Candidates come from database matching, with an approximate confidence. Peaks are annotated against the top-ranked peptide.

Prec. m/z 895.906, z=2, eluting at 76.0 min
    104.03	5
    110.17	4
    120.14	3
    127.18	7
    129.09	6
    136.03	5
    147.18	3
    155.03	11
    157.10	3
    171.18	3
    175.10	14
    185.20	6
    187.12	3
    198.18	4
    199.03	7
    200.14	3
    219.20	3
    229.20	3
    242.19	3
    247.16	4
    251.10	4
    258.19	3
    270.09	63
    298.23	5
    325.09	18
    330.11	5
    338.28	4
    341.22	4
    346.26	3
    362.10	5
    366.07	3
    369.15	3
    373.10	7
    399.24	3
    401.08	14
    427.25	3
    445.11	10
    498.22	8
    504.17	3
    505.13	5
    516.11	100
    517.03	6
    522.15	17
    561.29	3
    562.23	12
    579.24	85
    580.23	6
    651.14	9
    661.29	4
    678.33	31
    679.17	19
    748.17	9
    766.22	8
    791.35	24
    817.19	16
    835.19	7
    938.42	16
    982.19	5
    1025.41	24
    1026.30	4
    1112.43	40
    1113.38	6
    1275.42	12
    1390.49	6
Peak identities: y1 +R = 175.10; y4 +PSY = 522.15; y5 +G = 579.24; y6 +V = 678.33; y7 +L = 791.35; y8 +F = 938.42; y9 +S = 1025.41; y10 +S = 1112.43; y11 +Y = 1275.42; b2 +(+26)-AG = 155.03; b3 +D = 270.09; b4 +M = 401.08; b5 +D = 516.11; b6 +Y = 679.17; b7 +S = 766.22; b10 +SFL = 1113.38; y1-H2O = 157.10; y4-NH3 = 505.13; y5-H2O = 561.29; y5-NH3 = 562.23; b5-H2O = 498.22; b7-H2O = 748.17; b8-H2O = 835.19; a3 = 242.19; a4 = 373.10; a6 = 651.14; immonium M = 104.03; immonium F = 120.14; immonium Y = 136.03; b5 M+1 = 517.03; y5 M+1 = 580.23; y9 M+1 = 1026.30
Ranked matches:
#1 (+26)-AGDMDYSSFLVGPSYR [90%]
Mods: an acetaldehyde adduct on the N-terminus | Theoretical neutral mass: 1789.7981 Da | Share of listed intensity explained: 78% | Cleavages seen: 12 of 15 | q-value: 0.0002 | Measured neutral mass: 1789.797 Da

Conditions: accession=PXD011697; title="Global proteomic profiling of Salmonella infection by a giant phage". The sample was taken from Salmonella phage SPN3US. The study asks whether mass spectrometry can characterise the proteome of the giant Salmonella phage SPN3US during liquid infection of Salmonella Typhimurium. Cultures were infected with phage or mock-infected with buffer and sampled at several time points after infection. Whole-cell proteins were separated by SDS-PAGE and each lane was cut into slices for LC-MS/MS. Recorded for this sample: material: cells; medium: M9CA medium with glucose. Enzyme: trypsin. MS used: Orbitrap Fusion Lumos. The fragment scans are low resolution (about ±0.5 m/z).